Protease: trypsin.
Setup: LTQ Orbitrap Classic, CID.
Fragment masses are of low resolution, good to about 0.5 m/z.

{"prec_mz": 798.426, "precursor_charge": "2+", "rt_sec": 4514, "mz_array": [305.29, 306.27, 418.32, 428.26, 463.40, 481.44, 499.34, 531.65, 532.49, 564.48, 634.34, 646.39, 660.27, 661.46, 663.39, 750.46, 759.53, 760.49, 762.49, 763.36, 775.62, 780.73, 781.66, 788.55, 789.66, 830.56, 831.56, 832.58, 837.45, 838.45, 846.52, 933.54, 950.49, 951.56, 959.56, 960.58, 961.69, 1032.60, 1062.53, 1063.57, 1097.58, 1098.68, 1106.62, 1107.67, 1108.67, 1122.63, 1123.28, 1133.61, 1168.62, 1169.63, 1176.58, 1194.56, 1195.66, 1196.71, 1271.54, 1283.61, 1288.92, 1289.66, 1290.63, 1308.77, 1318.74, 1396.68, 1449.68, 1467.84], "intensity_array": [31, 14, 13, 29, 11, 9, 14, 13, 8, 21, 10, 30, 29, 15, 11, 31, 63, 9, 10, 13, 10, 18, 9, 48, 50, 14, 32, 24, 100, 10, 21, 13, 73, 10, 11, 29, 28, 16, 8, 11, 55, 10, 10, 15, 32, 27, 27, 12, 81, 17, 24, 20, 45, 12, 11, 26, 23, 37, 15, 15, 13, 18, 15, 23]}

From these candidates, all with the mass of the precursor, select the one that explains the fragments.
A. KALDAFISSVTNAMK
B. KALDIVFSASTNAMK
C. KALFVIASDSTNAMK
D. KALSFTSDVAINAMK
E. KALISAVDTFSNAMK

A
Compare the matched b and y ions: 22 for A, 12 for B, 11 for C, 9 for D and 8 for E.

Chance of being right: 99%
Annotation:
ion	m/z
y4	463.40
y6	663.39
y7	750.46
y8	837.45
y9	950.49
y10	1097.58
y11	1168.62
y12	1283.61
y13	1396.68
y14	1467.84
b4	428.26
b5	499.34
b6	646.39
b7	759.53
b8	846.52
b9	933.54
b10	1032.60
b11	1133.61
b13	1318.74
b14	1449.68
parent-H2O++	789.66
b7 isotope	760.49
y8 isotope	838.45
y9 isotope	951.56
y10 isotope	1098.68
y11 isotope	1169.63